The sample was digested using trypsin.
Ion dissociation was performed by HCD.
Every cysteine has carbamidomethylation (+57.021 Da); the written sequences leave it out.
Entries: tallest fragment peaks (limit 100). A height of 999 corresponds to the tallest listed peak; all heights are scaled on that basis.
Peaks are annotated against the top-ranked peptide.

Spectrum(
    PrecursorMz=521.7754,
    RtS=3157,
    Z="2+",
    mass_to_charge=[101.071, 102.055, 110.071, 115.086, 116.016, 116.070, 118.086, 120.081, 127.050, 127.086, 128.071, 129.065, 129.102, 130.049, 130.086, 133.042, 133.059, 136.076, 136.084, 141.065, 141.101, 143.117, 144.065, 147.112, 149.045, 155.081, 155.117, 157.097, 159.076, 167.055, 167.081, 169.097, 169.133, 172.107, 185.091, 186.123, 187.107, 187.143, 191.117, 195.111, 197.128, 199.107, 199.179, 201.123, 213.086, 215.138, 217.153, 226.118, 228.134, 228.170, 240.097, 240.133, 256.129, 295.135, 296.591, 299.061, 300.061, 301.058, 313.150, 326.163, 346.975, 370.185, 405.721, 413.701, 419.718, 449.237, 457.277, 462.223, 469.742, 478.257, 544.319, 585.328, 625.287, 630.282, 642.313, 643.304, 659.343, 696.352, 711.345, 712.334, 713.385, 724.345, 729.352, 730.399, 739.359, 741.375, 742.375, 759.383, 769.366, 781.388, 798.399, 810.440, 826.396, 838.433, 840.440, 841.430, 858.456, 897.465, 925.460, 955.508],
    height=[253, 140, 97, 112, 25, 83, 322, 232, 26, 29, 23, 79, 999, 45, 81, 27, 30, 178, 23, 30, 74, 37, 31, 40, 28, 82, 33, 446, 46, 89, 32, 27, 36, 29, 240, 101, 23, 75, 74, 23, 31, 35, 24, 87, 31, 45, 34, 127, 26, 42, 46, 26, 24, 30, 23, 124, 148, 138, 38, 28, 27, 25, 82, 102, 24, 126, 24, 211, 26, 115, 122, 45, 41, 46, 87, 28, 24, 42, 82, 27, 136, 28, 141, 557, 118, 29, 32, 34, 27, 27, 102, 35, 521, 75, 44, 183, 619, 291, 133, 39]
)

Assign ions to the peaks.
mz,ion
101.071,immonium Q
118.086,y1
157.097,a2
167.081,b2-H2O
185.091,b2
217.153,y2
295.135,b3-H2O
313.150,b3
413.701,b8^2
469.742,y9-NH3^2
478.257,y9^2
544.319,y6
730.399,y7
741.375,a7
769.366,b7
798.399,a8
826.396,b8
841.430,y8-NH3
858.456,y8
897.465,a9
925.460,b9
955.508,y9

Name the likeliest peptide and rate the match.
SPQWRGGGVV
Posterior probability: 0.99

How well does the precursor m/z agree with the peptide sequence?
Calculation gives m/z 521.7751, hence an error of +0.6 ppm.

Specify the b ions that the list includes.
b2, b3, b7, b8 and b9.